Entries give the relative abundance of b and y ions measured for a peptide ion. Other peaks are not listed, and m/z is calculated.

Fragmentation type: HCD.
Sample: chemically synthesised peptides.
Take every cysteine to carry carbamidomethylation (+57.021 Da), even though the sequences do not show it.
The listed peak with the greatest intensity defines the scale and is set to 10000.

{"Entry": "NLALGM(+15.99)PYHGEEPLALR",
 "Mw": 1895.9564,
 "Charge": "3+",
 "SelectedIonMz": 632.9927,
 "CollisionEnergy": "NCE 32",
 "peak_mz": [175.119,228.134,299.171,511.275,569.377,616.312,641.333,698.420,743.361,799.903,835.422,884.484,1021.543,1184.606,1281.659],
 "rel": [1719,8975,5601,4690,2683,2698,8218,806,5161,6113,10000,6001,3159,823,3574],
 "ann": ["y1","b2","b3","y9 2+","y5","b6","y11 2+","y6","y13 2+","y14 2+","y15 2+","y8","y9","y10","y11"]}

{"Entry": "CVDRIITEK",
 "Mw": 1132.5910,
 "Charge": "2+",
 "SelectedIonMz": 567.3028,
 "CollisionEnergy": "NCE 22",
 "peak_mz": [147.113,276.155,375.133,377.203,380.240,429.729,494.250,644.318,757.403,759.472,858.450,874.499,987.493],
 "rel": [5908,3188,2537,5693,935,1583,1504,1370,7212,3203,4355,932,10000],
 "ann": ["y1","y2","b3","y3","y6 2+","b7 2+","b8 2+","b5","b6","y6","b7","y7","b8"]}

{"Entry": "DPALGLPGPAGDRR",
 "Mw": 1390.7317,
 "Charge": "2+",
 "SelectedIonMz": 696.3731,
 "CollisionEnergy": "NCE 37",
 "peak_mz": [175.119,213.087,284.124,331.220,364.694,397.208,413.220,454.230,469.762,498.273,503.268,554.815,567.314,590.333,638.860,671.358,728.380,825.433,938.517,946.499,995.538,1108.622],
 "rel": [2600,1241,2805,3655,196,407,2375,2310,303,471,87,558,613,544,10000,148,269,2216,172,403,493,105],
 "ann": ["y1","b2","b3","y2","y7 2+","b4","y8 2+","b5","y9 2+","y10 2+","y4","y11 2+","b6","y12 2+","y13 2+","y6","y7","y8","y9","b11","y10","y11"]}

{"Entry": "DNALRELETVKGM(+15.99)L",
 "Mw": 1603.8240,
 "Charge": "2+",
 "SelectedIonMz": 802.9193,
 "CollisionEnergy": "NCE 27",
 "peak_mz": [132.102,230.077,279.137,301.114,336.159,464.254,521.762,563.322,570.299,571.296,596.324,635.344,663.854,664.370,688.384,699.342,737.372,745.406,793.412,812.426,941.469,1035.539,1042.516,1141.585,1191.640,1269.680,1326.701],
 "rel": [654,692,1494,996,2267,6655,551,1243,504,434,382,551,4990,3665,673,776,7314,5620,2025,1259,3831,483,3350,10000,294,3118,350],
 "ann": ["y1","b2","y2","b3","y3","y4","b9 2+","y5","b5","b10 2+","y10 2+","b11 2+","b12 2+","y6","y12 2+","b6","b13 2+","y13 2+","y7","b7","b8","y9","b9","b10","y10","b11","b12"]}